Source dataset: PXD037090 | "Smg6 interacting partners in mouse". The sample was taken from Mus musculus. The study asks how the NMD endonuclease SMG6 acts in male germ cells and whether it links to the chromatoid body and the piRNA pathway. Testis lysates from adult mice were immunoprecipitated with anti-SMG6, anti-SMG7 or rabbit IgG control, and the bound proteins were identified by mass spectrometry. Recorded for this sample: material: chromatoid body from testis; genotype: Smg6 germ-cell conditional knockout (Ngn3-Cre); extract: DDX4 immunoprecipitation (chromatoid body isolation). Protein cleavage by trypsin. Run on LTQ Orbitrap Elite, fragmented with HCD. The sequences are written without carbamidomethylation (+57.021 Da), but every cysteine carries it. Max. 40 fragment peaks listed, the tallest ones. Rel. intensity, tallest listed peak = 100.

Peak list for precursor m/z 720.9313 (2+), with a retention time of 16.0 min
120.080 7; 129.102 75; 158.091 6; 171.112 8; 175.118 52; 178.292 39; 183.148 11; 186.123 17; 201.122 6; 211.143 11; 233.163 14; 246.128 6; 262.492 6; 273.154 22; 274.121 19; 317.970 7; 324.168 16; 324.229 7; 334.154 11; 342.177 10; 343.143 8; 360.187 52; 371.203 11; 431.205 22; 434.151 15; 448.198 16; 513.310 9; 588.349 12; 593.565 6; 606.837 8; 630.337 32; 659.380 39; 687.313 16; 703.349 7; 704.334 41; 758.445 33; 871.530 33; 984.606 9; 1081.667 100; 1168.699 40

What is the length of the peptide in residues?
It has 15 residues.

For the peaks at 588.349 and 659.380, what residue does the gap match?
The peaks are 71.031 apart, matching alanine (A) with residue mass 71.037.

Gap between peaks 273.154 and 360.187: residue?
gap=87.033; residue=serine (S); residue mass=87.032

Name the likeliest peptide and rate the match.
SGKSPILVATAVAAR - very strong, 99%

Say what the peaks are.
1081.667 [y_11], 175.118 [y_1], 360.187 [b_4], 1168.699 [y_12], 659.380 [y_7], 758.445 [y_8], 871.530 [y_9], 273.154 [b_3], 186.123 [internal GK], 588.349 [y_6], 211.143 [internal PI], 183.148 [internal PI-CO], 342.177 [b_4-H2O], 984.606 [y_10], 171.112 [internal VA], 324.229 [internal PIL], 158.091 [y_1-NH3]

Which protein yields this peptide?
Putative ATP-dependent RNA helicase Pl10 (D1Pas1, P16381), residues 488 to 502 (other genes whose proteins hold it: 1).

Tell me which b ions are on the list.
b3 and b4.